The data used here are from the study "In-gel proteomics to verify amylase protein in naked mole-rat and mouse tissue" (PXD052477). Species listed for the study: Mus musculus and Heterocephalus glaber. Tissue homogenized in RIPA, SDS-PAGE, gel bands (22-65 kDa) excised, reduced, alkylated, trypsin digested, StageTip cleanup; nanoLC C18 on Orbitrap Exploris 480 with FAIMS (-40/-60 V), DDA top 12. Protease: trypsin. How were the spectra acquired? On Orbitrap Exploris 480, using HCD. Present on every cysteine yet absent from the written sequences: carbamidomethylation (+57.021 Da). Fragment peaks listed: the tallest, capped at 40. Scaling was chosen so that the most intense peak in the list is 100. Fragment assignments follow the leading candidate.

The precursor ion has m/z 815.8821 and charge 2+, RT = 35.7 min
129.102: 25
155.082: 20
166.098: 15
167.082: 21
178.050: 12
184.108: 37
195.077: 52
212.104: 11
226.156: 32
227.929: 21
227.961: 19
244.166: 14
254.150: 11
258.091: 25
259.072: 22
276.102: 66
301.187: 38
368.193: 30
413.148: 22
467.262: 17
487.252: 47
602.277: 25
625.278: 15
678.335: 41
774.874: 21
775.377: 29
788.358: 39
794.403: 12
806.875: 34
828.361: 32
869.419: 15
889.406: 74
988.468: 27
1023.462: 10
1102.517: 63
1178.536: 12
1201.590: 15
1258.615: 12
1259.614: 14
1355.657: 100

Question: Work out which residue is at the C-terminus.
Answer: Residue: lysine (K).

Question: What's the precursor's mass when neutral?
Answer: Subtract 1.00728 from the m/z and multiply the result by 2: 1629.750 Da.

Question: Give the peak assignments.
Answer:
y2 +PK 244.166
y3 +G 301.187
y5 +GE 487.252
y6 +D 602.277
y7 +W 788.358
y8 +T 889.406
y9 +V 988.468
y10 +N 1102.517
y11 +V 1201.590
y12 +G 1258.615
y13 +P 1355.657
y13^2+ 678.335
b2 +QM[Oxidation] 276.102
y1-18 129.102
y2-18 226.156
b2-64 212.104
b2-18 258.091
b2-17 259.072
b4-17 413.148
b6-18 625.278
precursor-18^2+ 806.875
PG internal 155.082
PGV internal 254.150
PGVN internal 368.193
PGVNV internal 467.262
y12 isotope 1259.614

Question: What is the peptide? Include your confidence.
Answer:
* QM[Oxidation]PGVNVTWDGEGPK, 99%

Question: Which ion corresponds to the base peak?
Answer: m/z: 1355.657 | Ion: y13 | Description: the last 13 residues (PGVNVTWDGEGPK), charge 1+

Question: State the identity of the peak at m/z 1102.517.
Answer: m/z 1102.517 represents y10, namely the last 10 residues (NVTWDGEGPK), charge 1+.